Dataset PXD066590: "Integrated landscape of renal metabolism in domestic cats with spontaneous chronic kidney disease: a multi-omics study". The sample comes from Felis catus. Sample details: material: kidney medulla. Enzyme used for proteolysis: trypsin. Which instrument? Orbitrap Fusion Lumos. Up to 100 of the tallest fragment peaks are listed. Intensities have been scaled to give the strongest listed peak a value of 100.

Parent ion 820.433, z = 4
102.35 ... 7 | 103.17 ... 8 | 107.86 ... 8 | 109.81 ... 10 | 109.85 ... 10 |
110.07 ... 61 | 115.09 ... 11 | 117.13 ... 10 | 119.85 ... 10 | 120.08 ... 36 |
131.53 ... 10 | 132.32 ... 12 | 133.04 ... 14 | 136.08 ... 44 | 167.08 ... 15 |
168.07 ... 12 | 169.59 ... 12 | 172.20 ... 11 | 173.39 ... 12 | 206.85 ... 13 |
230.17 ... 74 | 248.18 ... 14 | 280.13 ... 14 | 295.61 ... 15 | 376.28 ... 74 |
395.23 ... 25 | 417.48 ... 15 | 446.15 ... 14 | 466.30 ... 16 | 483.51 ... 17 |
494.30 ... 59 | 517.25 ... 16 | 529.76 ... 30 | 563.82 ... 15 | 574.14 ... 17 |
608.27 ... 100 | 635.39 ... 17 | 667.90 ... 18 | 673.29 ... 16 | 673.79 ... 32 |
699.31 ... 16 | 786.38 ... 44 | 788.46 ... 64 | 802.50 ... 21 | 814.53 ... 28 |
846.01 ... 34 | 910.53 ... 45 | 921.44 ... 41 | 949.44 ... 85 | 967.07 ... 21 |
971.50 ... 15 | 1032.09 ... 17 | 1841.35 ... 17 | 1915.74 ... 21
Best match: TREGNDLYHEMIESGVINLK[TMT6plex]DATSK[TMT6plex]
ID confidence: 90%
Mods: a TMT 6/10/11-plex tag on K20 and a TMT 6/10/11-plex tag on K25; Formula: C135[13C]8H234N36[15N]2O47S; Calculated mass: 3277.7018 Da; Matched intensity: 52%; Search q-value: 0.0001
Assignments: 376.28: y1 +K[TMT6plex], 635.39: y4 +ATS, 667.90: y8²⁺, 802.50: y11²⁺ +GVI, 846.01: y12²⁺ +S, 910.53: y13²⁺ +E, 967.07: y14²⁺ +I, 673.29: b6, 786.38: b7 +L, 949.44: b8 +Y, 608.27: b10²⁺ +HE, 673.79: b11²⁺ +M, 921.44: a8, 110.07: imm. H, 136.08: imm. Y, 230.17: tag ion